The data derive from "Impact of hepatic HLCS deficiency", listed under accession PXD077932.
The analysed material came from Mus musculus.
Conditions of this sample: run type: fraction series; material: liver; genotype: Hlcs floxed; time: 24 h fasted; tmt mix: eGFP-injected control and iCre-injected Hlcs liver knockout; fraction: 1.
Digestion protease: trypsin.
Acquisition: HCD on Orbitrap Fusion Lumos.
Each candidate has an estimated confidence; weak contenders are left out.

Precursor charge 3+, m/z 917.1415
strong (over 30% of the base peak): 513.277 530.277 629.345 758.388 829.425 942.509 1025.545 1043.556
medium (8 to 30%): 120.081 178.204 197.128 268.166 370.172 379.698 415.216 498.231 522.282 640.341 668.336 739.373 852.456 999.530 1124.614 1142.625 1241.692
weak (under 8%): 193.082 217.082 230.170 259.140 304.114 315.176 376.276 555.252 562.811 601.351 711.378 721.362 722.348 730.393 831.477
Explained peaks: [(120.081, "Imm-F"), (193.082, "y2"), (197.128, "internal-VP"), (217.082, "internal-SE"), (230.170, "tag ion"), (304.114, "y3-H2O"), (370.172, "internal-PSGQ"), (415.216, "internal-EALT"), (498.231, "internal-PSGQQ"), (530.277, "b4"), (555.252, "internal-PSGQQG"), (601.351, "a5"), (629.345, "b5"), (730.393, "a6"), (758.388, "b6"), (829.425, "b7"), (942.509, "b8"), (1025.545, "b9-H2O"), (1043.556, "b9"), (1124.614, "b10-H2O"), (1142.625, "b10"), (1241.692, "b11")]
Top hit: [TMT6plex]-GGGEVEALTVVPSGQQGLAIFTSESS [90%]
Chemical formula: C116[13C]4H194N29[15N]O43
Precursor mass error: +0.2 ppm
Bonds covered: 9 of 25
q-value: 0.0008
Species: Mus musculus
Stretches of unproven order: G1-E4, P12-E24